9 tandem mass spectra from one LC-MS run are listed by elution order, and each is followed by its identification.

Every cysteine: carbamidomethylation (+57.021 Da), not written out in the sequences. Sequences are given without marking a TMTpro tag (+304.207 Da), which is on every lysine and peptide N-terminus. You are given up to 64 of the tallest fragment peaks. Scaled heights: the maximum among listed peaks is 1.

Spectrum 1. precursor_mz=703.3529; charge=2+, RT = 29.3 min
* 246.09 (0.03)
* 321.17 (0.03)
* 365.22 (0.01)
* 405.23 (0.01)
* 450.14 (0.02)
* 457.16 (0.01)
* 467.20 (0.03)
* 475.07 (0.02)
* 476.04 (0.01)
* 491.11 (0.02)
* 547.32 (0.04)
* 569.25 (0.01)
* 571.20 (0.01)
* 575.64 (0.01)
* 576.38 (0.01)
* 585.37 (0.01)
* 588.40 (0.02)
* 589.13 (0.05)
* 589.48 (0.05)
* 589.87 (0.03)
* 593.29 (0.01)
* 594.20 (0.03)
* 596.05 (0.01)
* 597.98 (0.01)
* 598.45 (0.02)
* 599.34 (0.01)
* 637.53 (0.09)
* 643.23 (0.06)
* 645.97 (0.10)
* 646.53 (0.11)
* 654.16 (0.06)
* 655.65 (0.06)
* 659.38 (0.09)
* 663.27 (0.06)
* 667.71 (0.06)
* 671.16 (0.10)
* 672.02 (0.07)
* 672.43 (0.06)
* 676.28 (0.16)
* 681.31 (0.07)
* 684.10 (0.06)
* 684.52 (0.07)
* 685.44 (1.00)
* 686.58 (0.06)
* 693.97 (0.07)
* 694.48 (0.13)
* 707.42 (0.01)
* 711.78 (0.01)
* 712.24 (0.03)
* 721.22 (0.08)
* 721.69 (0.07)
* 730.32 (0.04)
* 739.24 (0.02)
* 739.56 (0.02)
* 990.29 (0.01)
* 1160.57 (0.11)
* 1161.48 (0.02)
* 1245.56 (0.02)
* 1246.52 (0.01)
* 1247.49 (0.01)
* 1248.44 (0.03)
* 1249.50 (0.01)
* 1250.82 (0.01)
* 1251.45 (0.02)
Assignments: 246.09 [y2], 730.32 [y8], 547.32 [b4], 676.28 [b5], 1160.57 [b11], 712.24 [y8-H2O], 659.38 [b5-NH3], 694.48 [precursor-H2O++], 1161.48 [b11 13C]
Match: GAGGEPSGAGDAR (0.90)
Precursor error: -0.4 ppm
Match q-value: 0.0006
Organism: Streptomyces formicae

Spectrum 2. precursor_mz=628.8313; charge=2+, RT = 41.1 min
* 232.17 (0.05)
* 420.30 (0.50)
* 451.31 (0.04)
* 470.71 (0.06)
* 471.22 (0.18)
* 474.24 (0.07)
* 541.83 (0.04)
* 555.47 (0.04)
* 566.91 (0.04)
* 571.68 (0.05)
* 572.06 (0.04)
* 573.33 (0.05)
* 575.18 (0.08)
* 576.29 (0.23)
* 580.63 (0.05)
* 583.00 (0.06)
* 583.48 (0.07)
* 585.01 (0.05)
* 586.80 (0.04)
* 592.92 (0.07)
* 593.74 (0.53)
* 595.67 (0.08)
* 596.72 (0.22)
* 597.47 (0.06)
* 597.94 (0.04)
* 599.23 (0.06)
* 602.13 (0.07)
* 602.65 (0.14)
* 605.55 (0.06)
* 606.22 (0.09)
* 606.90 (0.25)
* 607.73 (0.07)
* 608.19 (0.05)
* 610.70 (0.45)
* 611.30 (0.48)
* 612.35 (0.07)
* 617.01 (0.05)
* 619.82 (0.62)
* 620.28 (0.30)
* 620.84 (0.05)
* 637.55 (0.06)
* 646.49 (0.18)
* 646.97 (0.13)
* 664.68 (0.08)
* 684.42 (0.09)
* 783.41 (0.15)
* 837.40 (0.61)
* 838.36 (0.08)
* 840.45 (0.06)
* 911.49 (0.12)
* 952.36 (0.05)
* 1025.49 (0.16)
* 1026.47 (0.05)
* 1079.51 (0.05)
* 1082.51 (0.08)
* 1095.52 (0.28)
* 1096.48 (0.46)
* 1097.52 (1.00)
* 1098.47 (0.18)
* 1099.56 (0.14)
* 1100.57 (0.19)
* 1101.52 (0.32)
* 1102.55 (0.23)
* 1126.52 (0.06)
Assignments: 232.17 [y2], 474.24 [y5], 573.33 [y6], 837.40 [y8], 420.30 [b1], 684.42 [b3], 783.41 [b4], 840.45 [b5], 911.49 [b6], 1025.49 [b7], 1082.51 [b8], 619.82 [precursor-H2O++], 838.36 [y8 13C], 1026.47 [b7 13C]
Match: DYTVGANGR (0.99)
Precursor error: -0.1 ppm
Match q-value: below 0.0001
Organism: Streptomyces formicae

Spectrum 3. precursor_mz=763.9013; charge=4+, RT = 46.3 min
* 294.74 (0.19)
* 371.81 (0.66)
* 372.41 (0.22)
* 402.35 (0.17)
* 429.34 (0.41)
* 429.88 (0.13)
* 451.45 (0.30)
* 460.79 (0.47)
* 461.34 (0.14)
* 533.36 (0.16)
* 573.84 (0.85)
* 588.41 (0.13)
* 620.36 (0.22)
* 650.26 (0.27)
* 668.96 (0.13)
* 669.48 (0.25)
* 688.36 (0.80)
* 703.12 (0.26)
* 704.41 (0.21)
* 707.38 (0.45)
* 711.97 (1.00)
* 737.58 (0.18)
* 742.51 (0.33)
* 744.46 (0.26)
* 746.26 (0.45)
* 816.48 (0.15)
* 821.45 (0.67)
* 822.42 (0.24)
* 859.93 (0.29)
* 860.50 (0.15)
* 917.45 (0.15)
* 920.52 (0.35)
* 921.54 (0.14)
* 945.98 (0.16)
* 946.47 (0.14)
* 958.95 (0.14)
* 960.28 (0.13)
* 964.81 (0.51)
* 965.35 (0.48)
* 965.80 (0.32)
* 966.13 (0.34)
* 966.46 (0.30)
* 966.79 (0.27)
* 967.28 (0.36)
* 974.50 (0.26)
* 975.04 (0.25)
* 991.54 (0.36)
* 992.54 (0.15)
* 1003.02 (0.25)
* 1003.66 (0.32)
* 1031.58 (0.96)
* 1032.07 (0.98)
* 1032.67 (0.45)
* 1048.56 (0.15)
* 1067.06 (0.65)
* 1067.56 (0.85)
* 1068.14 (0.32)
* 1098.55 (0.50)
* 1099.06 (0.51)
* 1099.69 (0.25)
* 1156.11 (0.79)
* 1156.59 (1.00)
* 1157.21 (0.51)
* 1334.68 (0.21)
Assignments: 451.45 [y1], 588.41 [y2], 294.74 [y2++], 742.51 [y4], 371.81 [y4++], 429.34 [y5++], 917.45 [y12++], 945.98 [y13++], 650.26 [y14+++], 1003.02 [y15++], 1031.58 [y16++], 688.36 [y16+++], 1067.56 [y17++], 533.36 [b3], 620.36 [b4], 707.38 [b5], 821.45 [b6], 920.52 [b7], 991.54 [b8], 1048.56 [b9], 1334.68 [b13], 1099.06 [b19++], 1156.11 [b20++], 859.93 [y22+++ or y11++], 974.50 [y14++ or b8-NH3], 822.42 [b6 13C], 921.54 [b7 13C], 992.54 [b8 13C]
Match: NGGSSNVAGGGGDSGGIKDDGPHK (0.99)
Precursor error: -1.0 ppm
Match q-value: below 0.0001
Organism: Streptomyces formicae

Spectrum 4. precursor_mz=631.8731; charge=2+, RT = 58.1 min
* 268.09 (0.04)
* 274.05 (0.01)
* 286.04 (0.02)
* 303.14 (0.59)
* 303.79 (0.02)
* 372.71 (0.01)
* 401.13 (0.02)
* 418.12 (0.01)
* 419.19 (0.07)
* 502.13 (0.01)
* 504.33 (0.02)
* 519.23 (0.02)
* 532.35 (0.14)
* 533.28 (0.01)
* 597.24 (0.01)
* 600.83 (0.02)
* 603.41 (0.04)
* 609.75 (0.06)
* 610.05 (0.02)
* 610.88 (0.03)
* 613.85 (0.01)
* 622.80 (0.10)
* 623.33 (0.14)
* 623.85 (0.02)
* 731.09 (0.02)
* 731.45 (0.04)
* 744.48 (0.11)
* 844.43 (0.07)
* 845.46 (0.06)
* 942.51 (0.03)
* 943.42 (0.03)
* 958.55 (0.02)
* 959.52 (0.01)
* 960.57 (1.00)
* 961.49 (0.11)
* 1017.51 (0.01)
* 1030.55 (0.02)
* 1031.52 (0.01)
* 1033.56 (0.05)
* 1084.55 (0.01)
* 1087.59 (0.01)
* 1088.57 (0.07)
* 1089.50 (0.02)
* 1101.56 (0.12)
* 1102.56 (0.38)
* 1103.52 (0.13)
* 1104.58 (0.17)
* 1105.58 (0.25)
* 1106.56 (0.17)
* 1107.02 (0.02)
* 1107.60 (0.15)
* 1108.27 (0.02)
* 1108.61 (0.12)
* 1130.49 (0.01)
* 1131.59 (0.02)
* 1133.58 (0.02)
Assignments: 303.14 [y3], 731.45 [y7], 844.43 [y8], 419.19 [b1], 532.35 [b2], 744.48 [b4], 960.57 [b6], 1017.51 [b7], 1088.57 [b8], 401.13 [y4-NH3], 942.51 [b6-H2O], 603.41 [a3], 622.80 [precursor-H2O++], 533.28 [b2 13C], 961.49 [b6 13C], 1089.50 [b8 13C]
Match: NLVLTDGAR (0.99)
Precursor error: +0.1 ppm
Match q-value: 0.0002

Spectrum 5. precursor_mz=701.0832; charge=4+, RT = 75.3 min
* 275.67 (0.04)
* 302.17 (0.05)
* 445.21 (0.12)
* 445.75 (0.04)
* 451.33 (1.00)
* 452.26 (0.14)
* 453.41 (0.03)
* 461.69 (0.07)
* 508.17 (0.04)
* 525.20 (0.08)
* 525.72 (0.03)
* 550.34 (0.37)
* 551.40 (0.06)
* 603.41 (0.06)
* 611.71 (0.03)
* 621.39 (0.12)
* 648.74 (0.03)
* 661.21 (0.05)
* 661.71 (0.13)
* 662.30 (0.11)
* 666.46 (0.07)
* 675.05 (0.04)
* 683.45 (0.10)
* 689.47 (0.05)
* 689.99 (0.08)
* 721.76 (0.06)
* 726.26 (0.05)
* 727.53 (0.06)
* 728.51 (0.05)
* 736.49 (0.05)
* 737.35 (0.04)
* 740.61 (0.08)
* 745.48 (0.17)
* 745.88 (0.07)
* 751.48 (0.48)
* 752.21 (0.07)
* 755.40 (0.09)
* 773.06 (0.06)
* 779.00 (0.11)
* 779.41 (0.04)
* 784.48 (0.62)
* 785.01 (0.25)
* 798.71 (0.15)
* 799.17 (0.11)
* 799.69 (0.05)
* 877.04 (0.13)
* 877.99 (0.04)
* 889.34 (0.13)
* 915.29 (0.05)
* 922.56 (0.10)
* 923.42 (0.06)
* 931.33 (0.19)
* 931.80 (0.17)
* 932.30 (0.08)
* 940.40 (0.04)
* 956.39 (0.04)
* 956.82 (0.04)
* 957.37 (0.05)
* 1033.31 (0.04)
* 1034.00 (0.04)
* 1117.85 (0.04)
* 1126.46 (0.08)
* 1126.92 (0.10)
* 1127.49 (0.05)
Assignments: 451.33 [y1], 550.34 [y2], 275.67 [y2++], 621.39 [y3], 736.49 [y4], 922.56 [y5], 461.69 [y5++], 683.45 [y9++], 740.61 [y10++], 877.04 [y13++], 956.82 [y14++], 525.20 [b2], 726.26 [b4], 889.34 [b5], 445.21 [b5++], 661.71 [b9++], 798.71 [b11++], 940.40 [b14++], 1126.92 [b17++], 931.33 [b14-H2O++], 452.26 [y1 13C], 551.40 [y2 13C], 923.42 [y5 13C]
Match: YGSNYCGDTNCPSVWDAVK (0.99)
Precursor error: -1.6 ppm
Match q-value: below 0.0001
Organism: Streptomyces formicae

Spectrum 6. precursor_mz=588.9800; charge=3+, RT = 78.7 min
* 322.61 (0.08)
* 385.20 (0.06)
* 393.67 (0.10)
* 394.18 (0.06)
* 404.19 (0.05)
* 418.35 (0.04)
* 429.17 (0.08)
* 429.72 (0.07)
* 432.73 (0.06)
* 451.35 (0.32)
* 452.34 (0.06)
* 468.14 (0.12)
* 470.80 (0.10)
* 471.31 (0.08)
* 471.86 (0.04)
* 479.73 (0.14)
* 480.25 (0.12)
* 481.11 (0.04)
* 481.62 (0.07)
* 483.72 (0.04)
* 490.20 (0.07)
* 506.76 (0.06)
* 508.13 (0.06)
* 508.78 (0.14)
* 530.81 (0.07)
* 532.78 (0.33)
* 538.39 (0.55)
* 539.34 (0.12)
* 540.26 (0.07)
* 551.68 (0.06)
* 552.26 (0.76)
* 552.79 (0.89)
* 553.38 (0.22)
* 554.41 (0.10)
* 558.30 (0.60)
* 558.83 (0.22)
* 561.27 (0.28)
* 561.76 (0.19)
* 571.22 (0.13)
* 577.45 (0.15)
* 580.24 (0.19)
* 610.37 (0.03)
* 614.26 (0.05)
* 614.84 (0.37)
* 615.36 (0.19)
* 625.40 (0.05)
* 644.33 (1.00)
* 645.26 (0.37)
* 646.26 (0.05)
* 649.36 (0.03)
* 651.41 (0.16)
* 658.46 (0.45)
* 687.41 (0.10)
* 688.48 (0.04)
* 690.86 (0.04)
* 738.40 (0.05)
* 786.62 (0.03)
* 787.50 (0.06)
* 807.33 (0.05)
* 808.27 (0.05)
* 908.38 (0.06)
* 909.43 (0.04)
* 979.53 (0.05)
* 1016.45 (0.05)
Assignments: 644.33 [y6], 322.61 [y6++], 807.33 [y7], 908.38 [y8], 979.53 [y9], 687.41 [b3], 786.62 [b4], 479.73 [b6++], 561.27 [b7++], 470.80 [b6-H2O++], 552.26 [b7-H2O++], 645.26 [y6 13C], 688.48 [b3 13C]
Match: VPWVATYPGAEDR (0.90)
Precursor error: +0.8 ppm
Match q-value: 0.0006
Organism: Streptomyces formicae

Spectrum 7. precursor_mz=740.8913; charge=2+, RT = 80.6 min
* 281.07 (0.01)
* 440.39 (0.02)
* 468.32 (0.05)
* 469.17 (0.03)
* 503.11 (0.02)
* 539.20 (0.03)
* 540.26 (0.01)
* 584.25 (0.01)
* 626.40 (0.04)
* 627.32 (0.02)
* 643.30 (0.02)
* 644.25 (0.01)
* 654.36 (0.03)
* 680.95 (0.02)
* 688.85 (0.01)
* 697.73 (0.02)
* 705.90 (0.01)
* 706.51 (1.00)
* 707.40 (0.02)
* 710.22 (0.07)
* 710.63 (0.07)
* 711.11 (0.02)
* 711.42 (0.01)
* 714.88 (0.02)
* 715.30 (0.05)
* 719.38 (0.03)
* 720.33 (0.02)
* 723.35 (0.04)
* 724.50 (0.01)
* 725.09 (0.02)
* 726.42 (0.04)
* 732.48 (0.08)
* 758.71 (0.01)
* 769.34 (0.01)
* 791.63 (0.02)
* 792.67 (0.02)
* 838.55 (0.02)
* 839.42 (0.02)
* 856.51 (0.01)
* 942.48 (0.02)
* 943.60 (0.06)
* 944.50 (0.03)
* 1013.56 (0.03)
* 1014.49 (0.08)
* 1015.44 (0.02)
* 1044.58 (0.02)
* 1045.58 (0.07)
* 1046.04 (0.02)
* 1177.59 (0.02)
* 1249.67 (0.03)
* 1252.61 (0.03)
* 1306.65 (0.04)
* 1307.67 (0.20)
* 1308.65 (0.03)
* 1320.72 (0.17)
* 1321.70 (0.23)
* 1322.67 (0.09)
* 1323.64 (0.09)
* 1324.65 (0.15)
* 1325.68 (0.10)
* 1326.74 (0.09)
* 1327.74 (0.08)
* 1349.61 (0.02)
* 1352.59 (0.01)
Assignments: 1013.56 [y9], 468.32 [b1], 539.20 [b2], 626.40 [b3], 943.60 [b6], 1306.65 [b9], 440.39 [a1], 540.26 [b2 13C], 627.32 [b3 13C], 944.50 [b6 13C]
Match: YASIGFTFDR (0.90)
Precursor error: -0.2 ppm
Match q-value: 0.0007
Organism: Streptomyces formicae

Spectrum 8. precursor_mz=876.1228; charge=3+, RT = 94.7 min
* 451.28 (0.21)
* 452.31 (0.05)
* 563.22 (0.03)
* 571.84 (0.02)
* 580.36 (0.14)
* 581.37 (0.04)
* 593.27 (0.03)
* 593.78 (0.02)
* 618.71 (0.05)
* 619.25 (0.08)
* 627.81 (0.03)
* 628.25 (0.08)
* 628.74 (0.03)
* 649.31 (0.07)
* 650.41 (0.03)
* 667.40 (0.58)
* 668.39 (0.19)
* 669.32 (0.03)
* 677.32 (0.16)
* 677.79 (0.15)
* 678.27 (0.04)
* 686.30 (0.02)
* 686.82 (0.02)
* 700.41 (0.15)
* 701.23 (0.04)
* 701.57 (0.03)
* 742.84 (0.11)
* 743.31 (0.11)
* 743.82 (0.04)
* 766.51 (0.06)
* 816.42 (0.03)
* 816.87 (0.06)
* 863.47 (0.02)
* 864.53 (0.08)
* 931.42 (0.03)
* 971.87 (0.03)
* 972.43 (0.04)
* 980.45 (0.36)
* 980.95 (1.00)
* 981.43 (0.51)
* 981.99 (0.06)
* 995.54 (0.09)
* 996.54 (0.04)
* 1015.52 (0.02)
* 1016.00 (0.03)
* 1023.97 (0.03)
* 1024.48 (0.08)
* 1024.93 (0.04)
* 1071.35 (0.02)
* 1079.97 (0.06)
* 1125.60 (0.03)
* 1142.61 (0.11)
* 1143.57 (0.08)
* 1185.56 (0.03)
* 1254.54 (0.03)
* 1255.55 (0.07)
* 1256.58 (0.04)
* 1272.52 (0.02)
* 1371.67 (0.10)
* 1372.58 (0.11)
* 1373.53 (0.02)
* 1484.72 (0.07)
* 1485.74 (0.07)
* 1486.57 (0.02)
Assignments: 451.28 [y1], 580.36 [y2], 667.40 [y3], 766.51 [y4], 995.54 [y6], 1142.61 [y7], 571.84 [y7++], 700.41 [b3], 1185.56 [b8], 1272.52 [b9], 1371.67 [b10], 686.30 [b10++], 1484.72 [b11], 743.31 [b11++], 816.42 [b12++], 980.95 [b15++], 1023.97 [b16++], 863.47 [y5-NH3], 1125.60 [y7-NH3], 1254.54 [b9-H2O], 677.32 [b10-H2O++], 581.37 [y2 13C], 668.39 [y3 13C], 701.23 [b3 13C], 996.54 [y6 13C], 1143.57 [y7 13C], 1485.74 [b11 13C]
Match: FTFPGDDTSVIFDNVSEK (0.99)
Precursor error: +0.2 ppm
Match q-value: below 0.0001
Organism: Streptomyces formicae

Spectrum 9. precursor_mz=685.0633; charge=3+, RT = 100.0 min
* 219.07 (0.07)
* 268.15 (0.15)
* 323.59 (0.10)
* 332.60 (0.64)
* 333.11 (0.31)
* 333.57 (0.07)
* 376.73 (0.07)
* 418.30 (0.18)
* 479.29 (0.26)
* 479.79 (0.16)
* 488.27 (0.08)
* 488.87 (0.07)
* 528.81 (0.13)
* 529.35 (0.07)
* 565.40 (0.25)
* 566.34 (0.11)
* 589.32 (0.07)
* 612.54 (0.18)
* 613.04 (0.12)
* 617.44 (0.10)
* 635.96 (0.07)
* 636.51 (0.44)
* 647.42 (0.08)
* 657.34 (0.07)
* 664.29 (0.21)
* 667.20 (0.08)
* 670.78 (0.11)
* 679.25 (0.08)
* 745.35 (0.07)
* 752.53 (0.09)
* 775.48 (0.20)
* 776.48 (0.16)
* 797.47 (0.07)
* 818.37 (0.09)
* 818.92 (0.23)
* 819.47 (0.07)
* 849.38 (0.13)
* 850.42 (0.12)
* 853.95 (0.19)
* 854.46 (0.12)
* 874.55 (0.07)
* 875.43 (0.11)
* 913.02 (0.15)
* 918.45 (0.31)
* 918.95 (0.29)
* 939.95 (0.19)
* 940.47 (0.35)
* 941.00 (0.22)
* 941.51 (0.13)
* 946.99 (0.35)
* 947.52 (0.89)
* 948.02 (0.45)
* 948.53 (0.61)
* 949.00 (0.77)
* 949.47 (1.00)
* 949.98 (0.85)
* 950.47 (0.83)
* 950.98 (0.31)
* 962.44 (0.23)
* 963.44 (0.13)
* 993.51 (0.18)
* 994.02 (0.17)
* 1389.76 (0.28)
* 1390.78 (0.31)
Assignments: 268.15 [y4++], 664.29 [y5], 332.60 [y5++], 745.35 [y13++], 818.92 [y14++], 418.30 [b1], 565.40 [b2], 775.48 [b4], 874.55 [b5], 488.27 [b6++], 1389.76 [b10], 940.47 [b14++], 647.42 [y5-NH3], 849.38 [y7-NH3], 962.44 [y8-NH3], 528.81 [b7-H2O++], 679.25 [precursor-H2O+++], 566.34 [b2 13C], 963.44 [y8-NH3 13C]
Match: IFPIVTVISDEGFRR (0.90)
Precursor error: -0.6 ppm
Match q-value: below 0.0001
Organism: Streptomyces formicae

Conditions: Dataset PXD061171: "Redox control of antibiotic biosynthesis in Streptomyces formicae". Source species: Streptomyces formicae. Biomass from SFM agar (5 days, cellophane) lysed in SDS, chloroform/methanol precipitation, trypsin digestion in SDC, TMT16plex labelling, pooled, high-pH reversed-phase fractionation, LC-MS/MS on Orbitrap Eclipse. Proteolysis: trypsin. Fragmentation was carried out by CID, with Orbitrap Eclipse as the instrument. MS2 resolution: low (0.5 m/z tolerance).